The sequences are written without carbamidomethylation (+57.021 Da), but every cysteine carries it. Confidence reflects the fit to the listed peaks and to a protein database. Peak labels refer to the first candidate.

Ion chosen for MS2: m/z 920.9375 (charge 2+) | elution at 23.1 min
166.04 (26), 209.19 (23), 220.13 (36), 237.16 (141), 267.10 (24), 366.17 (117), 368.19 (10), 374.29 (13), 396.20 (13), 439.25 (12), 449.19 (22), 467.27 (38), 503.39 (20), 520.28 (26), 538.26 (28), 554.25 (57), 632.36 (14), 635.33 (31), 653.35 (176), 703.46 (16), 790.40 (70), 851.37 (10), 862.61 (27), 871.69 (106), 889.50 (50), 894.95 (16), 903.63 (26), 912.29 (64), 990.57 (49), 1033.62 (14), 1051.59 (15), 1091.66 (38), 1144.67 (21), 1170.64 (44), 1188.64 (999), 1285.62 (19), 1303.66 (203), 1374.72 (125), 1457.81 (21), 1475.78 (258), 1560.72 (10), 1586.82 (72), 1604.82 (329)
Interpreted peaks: {"a2": 209.19, "b2-NH3": 220.13, "b2": 237.16, "b3": 366.17, "y3": 374.29, "a4": 439.25, "b4-H2O": 449.19, "b4": 467.27, "y4": 503.39, "b5-H2O": 520.28, "b5": 538.26, "y5": 632.36, "b6-H2O": 635.33, "b6": 653.35, "y6": 703.46, "y7": 790.40, "b8": 851.37, "y16-H2O(2+)": 862.61, "y16(2+)": 871.69, "y8": 889.50, "y9": 990.57, "b10-H2O": 1033.62, "b10": 1051.59, "y10": 1091.66, "y11-H2O": 1170.64, "y11": 1188.64, "y12-H2O": 1285.62, "y12": 1303.66, "y13": 1374.72, "y14-H2O": 1457.81, "y14": 1475.78, "y15-H2O": 1586.82, "y15": 1604.82}
Match: VHETADPTTVSAEEQAR (99%)
Molecular formula: C75H121N23O31 | Intensity explained: 92% | Cleavages seen: 14 of 16 | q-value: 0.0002 | Neutral mass: 1839.860 Da | Stretches of unproven order: Q15-R17

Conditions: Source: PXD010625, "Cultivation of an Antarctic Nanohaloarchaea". Recorded for this sample: run type: fraction series; organism: Candidatus Nanohaloarchaeum antarcticus with Halorubrum lacusprofundi (enrichment co-culture); material: cells (whole cell protein extract); extract: SDS-PAGE gel slice, in-gel trypsin digest; fraction: gel slice 52-95 kDa. The peptides come from proteins digested with trypsin. The mass spectrometer used for acquisition was Orbitrap Fusion Lumos. Fragment m/z values are accurate only to about 0.5.